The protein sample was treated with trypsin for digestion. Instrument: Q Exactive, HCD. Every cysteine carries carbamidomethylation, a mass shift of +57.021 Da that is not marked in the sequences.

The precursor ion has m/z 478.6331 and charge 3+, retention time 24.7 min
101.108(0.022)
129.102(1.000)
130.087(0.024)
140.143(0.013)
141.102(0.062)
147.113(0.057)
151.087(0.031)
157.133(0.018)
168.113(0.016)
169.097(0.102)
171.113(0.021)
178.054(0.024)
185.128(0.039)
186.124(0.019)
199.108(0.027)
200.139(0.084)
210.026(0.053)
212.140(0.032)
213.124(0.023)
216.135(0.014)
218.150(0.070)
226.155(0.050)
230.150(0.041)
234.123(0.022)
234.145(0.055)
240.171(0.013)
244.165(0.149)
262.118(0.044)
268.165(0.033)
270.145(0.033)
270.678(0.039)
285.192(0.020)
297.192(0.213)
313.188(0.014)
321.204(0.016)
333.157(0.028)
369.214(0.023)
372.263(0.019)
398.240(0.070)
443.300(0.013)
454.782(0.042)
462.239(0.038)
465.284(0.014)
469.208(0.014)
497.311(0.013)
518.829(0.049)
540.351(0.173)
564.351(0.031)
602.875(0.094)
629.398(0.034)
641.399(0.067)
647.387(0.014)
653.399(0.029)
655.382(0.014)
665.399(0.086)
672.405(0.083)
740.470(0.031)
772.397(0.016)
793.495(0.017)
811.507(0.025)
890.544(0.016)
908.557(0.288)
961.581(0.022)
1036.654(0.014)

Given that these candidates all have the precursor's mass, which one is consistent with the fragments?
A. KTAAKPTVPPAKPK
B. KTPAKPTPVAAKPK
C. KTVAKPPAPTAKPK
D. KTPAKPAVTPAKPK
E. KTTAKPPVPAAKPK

Answer D: KTPAKPAVTPAKPK. In terms of matched b and y ions, the counts are 9 for A, 13 for B, 11 for C, 19 for D and 7 for E.

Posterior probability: 99%
Peak assignments: 129.102 [y1-H2O], 908.557 [y9], 297.192 [PAK internal], 540.351 [y5], 244.165 [y2], 602.875 [y12++], 398.240 [b4], 641.399 [y6], 147.113 [y1], 226.155 [y2-H2O], 518.829 [y10++], 454.782 [y9++], 230.150 [b2], 270.678 [y5++], 268.165 [PAV internal], 270.145 [TPA internal], 212.140 [b2-H2O], 740.470 [y7], 564.351 [PAKPAV internal], 653.399 [y13++], 811.507 [y8], 130.087 [y1-NH3], 213.124 [b2-NH3], 369.214 [PAVT internal], 101.108 [a1], 372.263 [y3], 793.495 [b8], 321.204 [y6++], 890.544 [y9-H2O], 1036.654 [y10], 465.284 [PAKPA internal], 443.300 [y4]